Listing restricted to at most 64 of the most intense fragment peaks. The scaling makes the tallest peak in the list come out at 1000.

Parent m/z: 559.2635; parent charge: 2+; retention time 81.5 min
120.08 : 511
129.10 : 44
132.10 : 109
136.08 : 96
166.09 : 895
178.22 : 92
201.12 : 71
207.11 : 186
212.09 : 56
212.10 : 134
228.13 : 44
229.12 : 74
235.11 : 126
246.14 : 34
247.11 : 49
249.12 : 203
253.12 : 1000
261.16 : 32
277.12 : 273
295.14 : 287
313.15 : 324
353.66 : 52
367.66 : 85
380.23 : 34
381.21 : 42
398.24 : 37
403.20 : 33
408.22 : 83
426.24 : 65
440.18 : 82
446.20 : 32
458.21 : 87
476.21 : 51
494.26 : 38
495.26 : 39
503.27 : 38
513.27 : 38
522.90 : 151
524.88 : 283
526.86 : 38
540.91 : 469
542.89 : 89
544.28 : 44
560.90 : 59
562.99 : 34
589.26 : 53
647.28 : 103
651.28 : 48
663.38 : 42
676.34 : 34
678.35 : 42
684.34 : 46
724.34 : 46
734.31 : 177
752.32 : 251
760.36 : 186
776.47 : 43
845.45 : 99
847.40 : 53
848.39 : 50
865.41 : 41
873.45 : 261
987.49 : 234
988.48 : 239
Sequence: FEYPNTISF
Probability correct: 99%
Modified residues: none
Precursor error: -0.3 ppm
Bond coverage: 6 of 8
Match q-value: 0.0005
Neutral mass: 1116.512 Da
Residues whose order the peaks leave open: F1-E2, P4-N5
Ion assignments:
120.08 : 511 (F immonium)
129.10 : 44 (none)
132.10 : 109 (none)
136.08 : 96 (Y immonium)
166.09 : 895 (y1)
178.22 : 92 (none)
201.12 : 71 (IS internal)
207.11 : 186 (none)
212.09 : 56 (none)
212.10 : 134 (PN internal)
228.13 : 44 (none)
229.12 : 74 (none)
235.11 : 126 (y2-H2O)
246.14 : 34 (none)
247.11 : 49 (none)
249.12 : 203 (a2)
253.12 : 1000 (y2)
261.16 : 32 (none)
277.12 : 273 (b2)
295.14 : 287 (PNT-H2O internal)
313.15 : 324 (PNT internal)
353.66 : 52 (none)
367.66 : 85 (none)
380.23 : 34 (none)
381.21 : 42 (none)
398.24 : 37 (none)
403.20 : 33 (none)
408.22 : 83 (none)
426.24 : 65 (PNTI internal)
440.18 : 82 (b3)
446.20 : 32 (none)
458.21 : 87 (none)
476.21 : 51 (YPNT internal)
494.26 : 38 (none)
495.26 : 39 (none)
503.27 : 38 (none)
513.27 : 38 (PNTIS internal)
522.90 : 151 (none)
524.88 : 283 (none)
526.86 : 38 (none)
540.91 : 469 (none)
542.89 : 89 (none)
544.28 : 44 (none)
560.90 : 59 (none)
562.99 : 34 (none)
589.26 : 53 (none)
647.28 : 103 (none)
651.28 : 48 (b5)
663.38 : 42 (none)
676.34 : 34 (none)
678.35 : 42 (y6)
684.34 : 46 (none)
724.34 : 46 (none)
734.31 : 177 (b6-H2O)
752.32 : 251 (b6)
760.36 : 186 (none)
776.47 : 43 (none)
845.45 : 99 (none)
847.40 : 53 (b7-H2O)
848.39 : 50 (b7-NH3)
865.41 : 41 (b7)
873.45 : 261 (none)
987.49 : 234 (none)
988.48 : 239 (none)

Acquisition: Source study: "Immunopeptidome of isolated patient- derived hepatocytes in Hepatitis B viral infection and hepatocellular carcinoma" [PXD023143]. The biological source of the sample is Homo sapiens. Sample details: extract: HLA-I bound peptides (immunoprecipitation). Digestion enzyme: none used. The instrument in this experiment was Orbitrap Fusion Lumos; ions were fragmented by HCD.